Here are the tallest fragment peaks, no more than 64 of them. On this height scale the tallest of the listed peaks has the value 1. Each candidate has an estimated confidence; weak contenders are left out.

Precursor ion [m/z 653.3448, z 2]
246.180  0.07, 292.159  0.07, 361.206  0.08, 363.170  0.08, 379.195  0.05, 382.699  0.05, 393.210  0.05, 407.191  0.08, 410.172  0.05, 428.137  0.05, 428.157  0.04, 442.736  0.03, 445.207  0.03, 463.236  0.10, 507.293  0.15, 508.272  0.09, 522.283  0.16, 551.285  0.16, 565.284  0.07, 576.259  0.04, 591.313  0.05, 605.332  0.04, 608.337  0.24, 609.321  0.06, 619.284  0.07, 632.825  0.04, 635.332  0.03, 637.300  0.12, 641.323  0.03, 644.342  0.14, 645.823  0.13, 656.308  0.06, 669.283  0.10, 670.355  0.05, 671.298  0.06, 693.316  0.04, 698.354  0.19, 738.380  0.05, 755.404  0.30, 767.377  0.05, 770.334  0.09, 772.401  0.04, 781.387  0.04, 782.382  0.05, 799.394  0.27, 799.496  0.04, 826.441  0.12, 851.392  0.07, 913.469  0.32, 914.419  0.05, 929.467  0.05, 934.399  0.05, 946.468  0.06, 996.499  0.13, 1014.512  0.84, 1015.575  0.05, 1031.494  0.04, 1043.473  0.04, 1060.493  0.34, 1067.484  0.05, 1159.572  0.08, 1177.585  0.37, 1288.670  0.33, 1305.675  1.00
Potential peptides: {"KYTSAFTFNVK": "99%"}
Mods: none; Matched intensity: 67%; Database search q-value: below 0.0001; From protein: Galactose-specific lectin nattectin-like (LOC109058398, A0A8C1NTK1); Location: 168-178; Neutral mass: 1304.675 Da
Assignments:
- y2, 246.180
- b2, 292.159
- b3, 393.210
- int TSAF, 407.191
- y4, 507.293
- b5, 551.285
- y5-NH3, 591.313
- y5, 608.337
- precursor-H2O(2+), 644.342
- a6, 670.355
- b6, 698.354
- y6-NH3, 738.380
- y6, 755.404
- b7-H2O, 781.387
- b7-NH3, 782.382
- b7, 799.394
- y7, 826.441
- y8, 913.469
- b8, 946.468
- y9-H2O, 996.499
- y9, 1014.512
- b9-NH3, 1043.473
- b9, 1060.493
- b10, 1159.572
- y10, 1177.585
- precursor, 1305.675

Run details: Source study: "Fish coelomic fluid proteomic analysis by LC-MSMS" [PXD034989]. Digestion of the proteins employed trypsin. Acquisition was done on timsTOF Pro.